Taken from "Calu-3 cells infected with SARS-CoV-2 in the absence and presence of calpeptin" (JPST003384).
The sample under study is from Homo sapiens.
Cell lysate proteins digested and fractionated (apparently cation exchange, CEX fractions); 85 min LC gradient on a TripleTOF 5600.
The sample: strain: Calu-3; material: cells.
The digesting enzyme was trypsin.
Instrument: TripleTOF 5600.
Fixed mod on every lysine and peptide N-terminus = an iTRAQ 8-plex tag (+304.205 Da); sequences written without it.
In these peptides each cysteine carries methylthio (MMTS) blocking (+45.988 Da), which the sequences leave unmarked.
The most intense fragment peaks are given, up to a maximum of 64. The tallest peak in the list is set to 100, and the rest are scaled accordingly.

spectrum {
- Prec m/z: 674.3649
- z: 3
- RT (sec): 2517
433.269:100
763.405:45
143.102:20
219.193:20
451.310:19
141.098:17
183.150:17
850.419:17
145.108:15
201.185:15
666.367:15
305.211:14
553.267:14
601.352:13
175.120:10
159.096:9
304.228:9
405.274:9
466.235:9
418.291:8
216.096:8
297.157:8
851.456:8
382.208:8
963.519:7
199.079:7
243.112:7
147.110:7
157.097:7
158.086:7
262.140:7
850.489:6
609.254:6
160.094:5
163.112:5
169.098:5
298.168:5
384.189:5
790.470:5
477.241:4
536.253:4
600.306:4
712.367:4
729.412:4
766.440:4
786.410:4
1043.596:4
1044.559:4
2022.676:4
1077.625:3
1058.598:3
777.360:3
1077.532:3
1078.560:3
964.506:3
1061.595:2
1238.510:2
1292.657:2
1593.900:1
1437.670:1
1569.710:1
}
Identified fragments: [(175.120, "y1"), (466.235, "y4"), (553.267, "y5"), (666.367, "y6"), (763.405, "y7"), (382.208, "y7^2+"), (963.519, "y9"), (1292.657, "y12"), (433.269, "b1"), (601.352, "b3"), (729.412, "b4"), (536.253, "y5-17"), (786.410, "y15-17^2+"), (405.274, "a1"), (169.098, "internal-PA"), (216.096, "internal-QS"), (384.189, "internal-PAQS"), (305.211, "cleaved tag")]
Call: QPAQSQNLSPLSGFSR, 0.99
Formula: C80[13C]7H141N26[15N]O28
Monoisotopic mass: 2020.0645 Da
Mass error: +4.2 ppm
Bonds covered: 9 of 15
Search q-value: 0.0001
Source protein: Cingulin (CGN, Q9P2M7)
Stretches of unproven order: P2-A3, S5-N7, L8-S9, G13-S15